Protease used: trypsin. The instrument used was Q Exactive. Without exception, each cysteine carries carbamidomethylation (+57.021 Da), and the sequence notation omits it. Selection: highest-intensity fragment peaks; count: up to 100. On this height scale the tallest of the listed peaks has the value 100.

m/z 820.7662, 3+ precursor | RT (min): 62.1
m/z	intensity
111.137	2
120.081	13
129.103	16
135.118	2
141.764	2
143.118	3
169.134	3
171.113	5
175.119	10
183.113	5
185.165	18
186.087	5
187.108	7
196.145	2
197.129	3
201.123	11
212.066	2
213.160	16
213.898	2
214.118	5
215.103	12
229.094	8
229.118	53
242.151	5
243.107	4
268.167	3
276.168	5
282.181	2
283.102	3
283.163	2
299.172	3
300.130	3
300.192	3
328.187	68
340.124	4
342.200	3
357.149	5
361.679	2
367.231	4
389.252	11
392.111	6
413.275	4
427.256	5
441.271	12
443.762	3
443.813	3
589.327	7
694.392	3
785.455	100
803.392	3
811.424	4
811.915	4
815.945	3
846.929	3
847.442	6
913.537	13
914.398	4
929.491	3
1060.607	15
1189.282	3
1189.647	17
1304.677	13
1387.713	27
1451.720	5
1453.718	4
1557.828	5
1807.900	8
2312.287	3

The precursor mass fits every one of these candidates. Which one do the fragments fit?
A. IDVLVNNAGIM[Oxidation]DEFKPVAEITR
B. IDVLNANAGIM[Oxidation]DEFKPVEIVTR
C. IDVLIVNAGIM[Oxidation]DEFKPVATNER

Option A.

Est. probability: 99%
Fragment assignments: 120.081 [imm F], 143.118 [internal-GI-CO], 169.134 [internal-PV-CO], 171.113 [internal-GI], 175.119 [y1], 185.165 [internal-VL-CO], 186.087 [internal-NA], 187.108 [internal-DV-CO], 197.129 [internal-PV], 201.123 [a2], 213.160 [internal-VL], 214.118 [internal-VN], 215.103 [internal-DV], 229.094 [internal-NN], 229.118 [b2], 242.151 [internal-AGI], 243.107 [internal-NAG], 268.167 [internal-PVA], 276.168 [y2], 300.130 [internal-NNA], 300.192 [a3], 328.187 [b3], 357.149 [internal-NNAG], 389.252 [y3], 392.111 [internal-M[Oxidation]DE], 413.275 [a4], 427.256 [internal-DVLV], 441.271 [b4], 589.327 [y5], 785.455 [y7], 811.424 [y14++], 846.929 [y15++], 913.537 [y8], 1060.607 [y9], 1189.647 [y10], 1304.677 [y11], 1387.713 [y12-CH4SO], 1451.720 [y12], 1557.828 [y14-CH4SO]